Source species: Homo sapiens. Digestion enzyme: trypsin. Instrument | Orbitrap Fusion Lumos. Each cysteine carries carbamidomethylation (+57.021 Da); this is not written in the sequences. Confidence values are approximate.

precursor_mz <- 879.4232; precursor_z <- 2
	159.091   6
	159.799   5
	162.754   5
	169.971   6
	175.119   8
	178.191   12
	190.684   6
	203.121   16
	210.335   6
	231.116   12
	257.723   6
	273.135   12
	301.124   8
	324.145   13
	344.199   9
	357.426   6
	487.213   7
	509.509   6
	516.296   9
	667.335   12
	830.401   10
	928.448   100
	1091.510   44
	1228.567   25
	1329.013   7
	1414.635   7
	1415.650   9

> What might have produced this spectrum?
MVIWHYPGEEVNAGR
Probability correct: 0.99

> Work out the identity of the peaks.
928.45  y9
1091.51  y10
1228.57  y11
203.12  a2
324.15  int WH
231.12  b2
667.34  b5
830.40  b6
1415.65  y12 isotope
344.20  b3
516.30  y5
175.12  y1
1414.64  y12
159.09  imm(W)

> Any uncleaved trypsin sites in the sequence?
Missed sites: 0.